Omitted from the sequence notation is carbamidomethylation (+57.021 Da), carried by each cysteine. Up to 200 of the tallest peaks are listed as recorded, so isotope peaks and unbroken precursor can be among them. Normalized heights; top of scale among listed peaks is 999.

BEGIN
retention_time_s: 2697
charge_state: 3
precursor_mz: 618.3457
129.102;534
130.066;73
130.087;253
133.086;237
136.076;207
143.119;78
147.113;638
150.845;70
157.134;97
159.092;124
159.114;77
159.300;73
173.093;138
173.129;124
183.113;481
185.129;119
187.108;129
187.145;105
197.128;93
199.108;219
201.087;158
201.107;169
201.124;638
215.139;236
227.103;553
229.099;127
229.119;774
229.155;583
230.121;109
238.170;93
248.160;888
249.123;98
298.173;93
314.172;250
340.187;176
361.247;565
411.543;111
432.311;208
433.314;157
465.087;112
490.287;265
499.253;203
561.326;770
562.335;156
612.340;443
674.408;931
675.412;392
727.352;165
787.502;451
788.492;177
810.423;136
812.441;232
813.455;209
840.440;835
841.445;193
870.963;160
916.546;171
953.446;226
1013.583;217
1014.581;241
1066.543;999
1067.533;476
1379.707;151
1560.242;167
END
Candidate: IDLNRPMPEILAELTK [99%]
Chemical formula: C82H141N21O25S; Monoisotopic mass: 1852.0128 Da; Error: +1.3 ppm; Matched intensity: 71%; Cleavages seen: 11 of 15; Residues the ladder does not order: I1-D2, L3-R5, P6-M7
Matched peaks: 147.113 y1 | 248.160 y2 | 361.247 y3 | 490.287 y4 | 561.326 y5 | 674.408 y6 | 787.502 y7 | 916.546 y8 | 1013.583 y9 | 229.119 b2 | 612.340 b5 | 840.440 b7 | 1066.543 b9 | 129.102 y1-18 | 130.087 y1-17 | 201.124 a2 | 812.441 a7 | 157.134 int. LA-28 | 173.093 int. AE-28 | 185.129 int. LA | 187.145 int. LT-28 | 197.128 int. LT-18 | 199.108 int. PE-28 | 201.087 int. AE | 201.107 int. PM-28 | 215.139 int. LT | 227.103 int. PE | 229.099 int. PM | 314.172 int. LAE | 340.187 int. PEI | 230.121 b2 13C | 675.412 y6 13C | 841.445 b7 13C | 1014.581 y9 13C

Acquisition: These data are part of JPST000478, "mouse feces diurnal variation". Sample details: organism: Mus musculus; material: feces. The digesting enzyme was trypsin. MS/MS acquired on Q Exactive.